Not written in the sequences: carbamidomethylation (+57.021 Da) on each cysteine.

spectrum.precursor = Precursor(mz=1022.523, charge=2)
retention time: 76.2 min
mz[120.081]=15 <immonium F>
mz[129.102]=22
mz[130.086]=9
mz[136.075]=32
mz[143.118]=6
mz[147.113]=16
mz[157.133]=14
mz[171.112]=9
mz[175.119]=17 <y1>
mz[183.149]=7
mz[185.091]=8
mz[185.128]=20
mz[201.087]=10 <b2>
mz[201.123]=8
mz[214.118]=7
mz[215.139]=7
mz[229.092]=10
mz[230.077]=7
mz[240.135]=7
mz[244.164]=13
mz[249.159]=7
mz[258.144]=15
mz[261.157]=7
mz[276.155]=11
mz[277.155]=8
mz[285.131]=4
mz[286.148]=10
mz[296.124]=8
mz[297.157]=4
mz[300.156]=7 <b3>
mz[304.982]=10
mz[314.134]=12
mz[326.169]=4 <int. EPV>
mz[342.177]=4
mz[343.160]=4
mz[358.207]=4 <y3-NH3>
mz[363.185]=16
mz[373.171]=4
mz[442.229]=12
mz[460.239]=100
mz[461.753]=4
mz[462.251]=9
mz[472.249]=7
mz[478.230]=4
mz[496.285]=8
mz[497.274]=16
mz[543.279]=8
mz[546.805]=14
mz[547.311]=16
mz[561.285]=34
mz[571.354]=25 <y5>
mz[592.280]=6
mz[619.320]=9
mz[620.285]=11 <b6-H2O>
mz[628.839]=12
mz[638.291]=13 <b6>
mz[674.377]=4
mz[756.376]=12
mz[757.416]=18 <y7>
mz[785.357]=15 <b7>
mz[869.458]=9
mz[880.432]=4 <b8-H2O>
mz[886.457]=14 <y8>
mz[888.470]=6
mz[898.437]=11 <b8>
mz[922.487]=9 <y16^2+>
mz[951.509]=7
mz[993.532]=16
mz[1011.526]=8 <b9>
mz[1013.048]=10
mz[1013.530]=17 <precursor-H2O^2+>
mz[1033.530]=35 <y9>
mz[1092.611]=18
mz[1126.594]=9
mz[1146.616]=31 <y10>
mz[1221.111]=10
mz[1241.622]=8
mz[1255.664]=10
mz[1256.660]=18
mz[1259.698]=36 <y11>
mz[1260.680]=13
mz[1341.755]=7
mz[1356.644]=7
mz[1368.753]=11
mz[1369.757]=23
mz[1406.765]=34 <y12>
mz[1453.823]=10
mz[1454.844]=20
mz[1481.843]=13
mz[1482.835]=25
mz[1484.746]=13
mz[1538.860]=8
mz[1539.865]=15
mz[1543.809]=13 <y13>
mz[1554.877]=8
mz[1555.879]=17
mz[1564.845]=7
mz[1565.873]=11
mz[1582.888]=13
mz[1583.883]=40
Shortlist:
- EAVNSHFLLFEGEPVSLR: 0.99
Mods: none
Elemental formula: C93H142N24O28
Matched intensity: 26%
From protein: HORMA domain-containing protein 2 (Hormad2, Q5SQP1)
Residues whose order the peaks leave open: E1-A2, N4-S5, G12-E13, P14-L17
Probably mixed in: REPLPSLEAVYLITPSEK, charge 2, m/z 1021.56; its peaks: y1 147.113, y2 276.155, b2 286.148, y3 363.185, y4 460.239, b4 496.285, y5 561.285, b9 993.532, b11 1255.664, b12 1368.753, b13 1481.843, b14 1582.888

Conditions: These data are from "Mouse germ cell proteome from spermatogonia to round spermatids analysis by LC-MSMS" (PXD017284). Derived from Mus musculus. For digestion, trypsin was used. Data were collected with HCD fragmentation on Q Exactive HF.